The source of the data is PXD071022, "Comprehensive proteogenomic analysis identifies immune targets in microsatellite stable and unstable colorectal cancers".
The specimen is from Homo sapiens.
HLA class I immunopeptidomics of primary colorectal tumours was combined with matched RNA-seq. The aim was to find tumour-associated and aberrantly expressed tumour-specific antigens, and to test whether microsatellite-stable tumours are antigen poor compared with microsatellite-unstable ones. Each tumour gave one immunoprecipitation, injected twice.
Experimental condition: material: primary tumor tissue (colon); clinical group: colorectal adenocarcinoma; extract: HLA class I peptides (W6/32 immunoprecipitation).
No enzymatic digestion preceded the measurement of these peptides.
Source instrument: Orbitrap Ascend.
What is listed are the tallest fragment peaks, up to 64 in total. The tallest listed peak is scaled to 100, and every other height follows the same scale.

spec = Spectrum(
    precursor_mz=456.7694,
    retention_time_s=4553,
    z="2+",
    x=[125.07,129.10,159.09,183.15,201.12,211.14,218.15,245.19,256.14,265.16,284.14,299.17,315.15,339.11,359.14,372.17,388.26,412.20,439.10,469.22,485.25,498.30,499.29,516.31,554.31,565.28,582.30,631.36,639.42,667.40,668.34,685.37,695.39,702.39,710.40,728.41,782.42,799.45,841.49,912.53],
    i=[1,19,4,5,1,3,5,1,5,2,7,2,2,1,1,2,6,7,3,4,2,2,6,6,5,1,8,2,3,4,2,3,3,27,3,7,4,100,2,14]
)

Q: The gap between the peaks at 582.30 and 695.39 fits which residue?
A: Peak-to-peak difference 113.09; matches leucine or isoleucine (L/I), residue mass 113.08.

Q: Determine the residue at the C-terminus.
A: That is alanine (A).

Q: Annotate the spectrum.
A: 799.45 (y7); 702.39 (y6); 912.53 (precursor); 582.30 (b5); 284.14 (PW internal); 412.20 (PWQ internal); 516.31 (y5); 499.29 (y5-NH3); 388.26 (y4); 256.14 (PW-CO internal); 554.31 (a5); 218.15 (y2); 183.15 (a2); 782.42 (y7-NH3); 469.22 (PWQG internal); 159.09 (immonium W); 685.37 (y6-NH3); 710.40 (PWQGLK internal); 695.39 (b6); 211.14 (b2); 372.17 (WQG internal); 315.15 (WQ internal); 485.25 (WQGL internal); 299.17 (QGL internal); 565.28 (b5-NH3); 201.12 (y2-NH3)

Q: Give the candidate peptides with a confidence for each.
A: LPWQGLKA [firm]

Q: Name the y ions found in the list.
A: y2, y4, y5, y6 and y7.

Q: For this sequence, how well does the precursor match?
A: From the calculated m/z, 456.7687, an error of +1.5 ppm follows.

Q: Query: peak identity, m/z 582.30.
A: Identity of m/z 582.30: b5 - the first 5 residues (LPWQG), charge 1+.

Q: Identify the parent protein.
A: Casein kinase I isoform delta (CSNK1D, P48730), residues 211 to 218 (other genes whose proteins hold it: 5).